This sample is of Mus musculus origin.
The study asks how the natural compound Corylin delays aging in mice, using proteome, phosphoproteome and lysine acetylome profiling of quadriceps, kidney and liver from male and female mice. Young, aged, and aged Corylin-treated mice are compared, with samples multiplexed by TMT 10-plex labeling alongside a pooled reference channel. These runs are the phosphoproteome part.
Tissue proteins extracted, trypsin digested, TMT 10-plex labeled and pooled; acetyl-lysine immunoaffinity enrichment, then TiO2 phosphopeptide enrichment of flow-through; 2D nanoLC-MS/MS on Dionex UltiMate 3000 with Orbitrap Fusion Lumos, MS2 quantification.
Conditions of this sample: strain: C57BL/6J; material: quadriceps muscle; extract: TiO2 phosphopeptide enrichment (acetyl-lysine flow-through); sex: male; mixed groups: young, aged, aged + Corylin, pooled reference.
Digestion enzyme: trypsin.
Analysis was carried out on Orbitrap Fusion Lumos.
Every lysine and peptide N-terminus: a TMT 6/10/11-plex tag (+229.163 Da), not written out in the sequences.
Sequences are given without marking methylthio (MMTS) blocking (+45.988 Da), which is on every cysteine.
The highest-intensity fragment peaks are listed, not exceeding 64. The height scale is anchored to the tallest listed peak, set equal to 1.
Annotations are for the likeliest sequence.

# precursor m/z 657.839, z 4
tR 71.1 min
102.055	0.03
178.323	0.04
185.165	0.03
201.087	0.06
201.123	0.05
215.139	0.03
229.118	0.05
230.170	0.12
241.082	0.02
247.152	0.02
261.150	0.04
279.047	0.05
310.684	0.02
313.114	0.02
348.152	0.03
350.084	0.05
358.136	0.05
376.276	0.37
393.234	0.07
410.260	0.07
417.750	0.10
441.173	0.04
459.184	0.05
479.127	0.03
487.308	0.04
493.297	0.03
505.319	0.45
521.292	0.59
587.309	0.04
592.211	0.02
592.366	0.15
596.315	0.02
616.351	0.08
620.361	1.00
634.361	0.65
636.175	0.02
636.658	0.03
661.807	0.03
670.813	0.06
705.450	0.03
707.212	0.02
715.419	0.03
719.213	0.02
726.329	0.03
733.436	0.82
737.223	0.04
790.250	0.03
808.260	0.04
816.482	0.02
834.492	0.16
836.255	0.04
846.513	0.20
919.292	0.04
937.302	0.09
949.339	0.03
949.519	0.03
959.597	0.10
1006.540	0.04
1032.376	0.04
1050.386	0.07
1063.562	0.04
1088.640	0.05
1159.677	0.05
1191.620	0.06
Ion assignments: {"y1": 376.276, "y2": 505.319, "y3": 634.361, "y5": 846.513, "y6": 959.597, "y7": 1088.640, "y8": 1159.677, "b1": 393.234, "b2": 521.292, "b3": 620.361, "b5": 834.492, "b6": 949.519, "b7": 1006.540, "b8": 1063.562, "b9": 1191.620, "y2-H2O": 487.308, "y3-H2O": 616.351, "y4-H2O": 715.419, "b5-H2O": 816.482, "a2": 493.297, "a3": 592.366, "internal EA": 201.087, "internal VE-CO": 201.123, "internal IT": 215.139, "internal VE": 229.118, "internal CE": 279.047, "internal CEA": 350.084, "internal N[Deamidated]GGQ": 358.136, "internal CEAE": 479.127, "immonium E": 102.055, "whole tag": 230.170}
Peptide call: YQVITN[Deamidated]GGQCEAELIVEEK
Reliability: 99%
Molecular formula: C108[13C]8H188N24[15N]2O38S2; Calculated monoisotopic mass: 2627.3228 Da; Share of listed intensity explained: 70%; Neutral mass: 2627.327 Da; Stretches of unproven order: I4-T5, C10-E11, I15-V16